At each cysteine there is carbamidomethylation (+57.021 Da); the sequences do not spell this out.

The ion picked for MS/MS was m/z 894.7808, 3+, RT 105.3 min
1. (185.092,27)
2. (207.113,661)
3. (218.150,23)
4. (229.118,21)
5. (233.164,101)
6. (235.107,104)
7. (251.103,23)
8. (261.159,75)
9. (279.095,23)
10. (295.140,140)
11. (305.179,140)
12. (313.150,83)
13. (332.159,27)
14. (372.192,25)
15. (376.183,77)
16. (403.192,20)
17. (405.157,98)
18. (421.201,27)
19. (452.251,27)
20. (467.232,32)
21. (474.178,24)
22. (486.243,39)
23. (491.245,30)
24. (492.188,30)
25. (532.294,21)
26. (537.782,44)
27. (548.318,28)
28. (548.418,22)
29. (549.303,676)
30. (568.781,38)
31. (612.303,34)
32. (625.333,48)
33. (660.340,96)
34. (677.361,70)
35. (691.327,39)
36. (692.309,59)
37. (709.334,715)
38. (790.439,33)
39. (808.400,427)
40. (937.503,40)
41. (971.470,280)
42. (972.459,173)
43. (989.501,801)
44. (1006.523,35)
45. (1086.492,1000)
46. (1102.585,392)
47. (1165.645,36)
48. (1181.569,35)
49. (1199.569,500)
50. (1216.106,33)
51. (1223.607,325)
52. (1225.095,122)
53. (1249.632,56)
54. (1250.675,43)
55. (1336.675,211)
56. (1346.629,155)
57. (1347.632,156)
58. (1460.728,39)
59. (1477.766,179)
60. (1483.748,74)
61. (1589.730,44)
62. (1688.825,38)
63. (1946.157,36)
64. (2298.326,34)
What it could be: {"SFPSQPLHTVEIFLDYVCPFSAK": "high, 99%"}
Chemical formula: C126H184N28O35S | Calculated mass: 2681.3200 Da | Mass error: +0.2 ppm | Backbone bonds with an ion: 13 of 22 | Species: Sordaria macrospora | Observed mass: 2681.321 Da | Peptide ends: one end was not made by the enzyme
What each peak is: y2 (218.150); y3 (305.179); y4 (452.251); y5 (549.303); y6 (709.334); y7 (808.400); y8 (971.470); y8²⁺ (486.243); y9 (1086.492); y10 (1199.569); y11 (1346.629); b2 (235.107); b3 (332.159); b11 (1223.607); b11²⁺ (612.303); b12 (1336.675); b13 (1483.748); y6-H2O (691.327); y6-NH3 (692.309); y10-H2O (1181.569); y21-NH3²⁺ (1216.106); b12-NH3²⁺ (660.340); a2 (207.113); int PS (185.092); int VE (229.118); int IF-CO (233.164); int DY-CO (251.103); int IF (261.159); int DY (279.095); int PSQ-H2O (295.140); int PSQ (313.150); int FLD (376.183); int CPF (405.157); int LDYV (491.245); int CPFS (492.188); int PLHTV (548.318); int PLHTVE (677.361); y11 isotope (1347.632)

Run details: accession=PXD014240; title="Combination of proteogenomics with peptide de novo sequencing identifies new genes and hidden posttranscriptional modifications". Sampled organism(s): Sordaria macrospora. Recorded for this sample: strain: R19027 (wild type); genotype: wild type; genome: PRJNA391581; material: mycelium; time: 7 days; medium: BMM liquid medium; method: trypsin digestion, pH 8. Protease used: trypsin.